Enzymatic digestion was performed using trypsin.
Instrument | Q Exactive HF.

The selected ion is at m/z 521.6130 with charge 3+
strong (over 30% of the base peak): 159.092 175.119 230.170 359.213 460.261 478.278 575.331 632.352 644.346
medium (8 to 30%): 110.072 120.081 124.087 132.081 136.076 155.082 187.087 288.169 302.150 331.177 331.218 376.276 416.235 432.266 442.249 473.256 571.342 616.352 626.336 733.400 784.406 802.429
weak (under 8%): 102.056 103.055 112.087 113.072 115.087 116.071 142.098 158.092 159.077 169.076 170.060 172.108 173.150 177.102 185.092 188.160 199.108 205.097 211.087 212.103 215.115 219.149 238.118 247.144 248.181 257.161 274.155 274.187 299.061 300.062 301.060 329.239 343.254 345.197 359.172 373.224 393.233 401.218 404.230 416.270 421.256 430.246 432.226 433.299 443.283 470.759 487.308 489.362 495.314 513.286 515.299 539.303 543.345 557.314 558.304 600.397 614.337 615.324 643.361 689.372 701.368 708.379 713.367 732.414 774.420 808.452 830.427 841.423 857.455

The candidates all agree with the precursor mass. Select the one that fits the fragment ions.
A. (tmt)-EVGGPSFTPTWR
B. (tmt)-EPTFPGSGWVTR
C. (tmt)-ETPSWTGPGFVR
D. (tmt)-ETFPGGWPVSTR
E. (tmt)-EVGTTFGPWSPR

Chosen: C ((tmt)-ETPSWTGPGFVR).

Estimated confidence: firm
Labelled peaks: 102.056 E immonium, 112.087 R-NH3 immonium, 120.081 F immonium, 155.082 GP internal, 158.092 y1-NH3, 159.077 TG internal, 159.092 W immonium, 175.119 y1, 177.102 GF-CO internal, 185.092 PS internal, 199.108 TP internal, 205.097 GF internal, 212.103 GPG internal, 219.149 FV-CO internal, 230.170 cleaved tag, 247.144 FV internal, 257.161 y2-NH3, 274.187 y2, 288.169 y5++, 302.150 PGF internal, 331.218 a1, 359.172 GPGF internal, 359.213 b1, 401.218 PGFV internal, 404.230 y3-NH3, 421.256 y3, 432.266 a2, 442.249 b2-H2O, 460.261 b2, 478.278 y4, 539.303 b3-H2O, 557.314 b3, 558.304 y5-NH3, 575.331 y5, 615.324 y6-NH3, 616.352 a4, 626.336 b4-H2O, 632.352 y6, 644.346 b4, 733.400 y7, 802.429 a5, 830.427 b5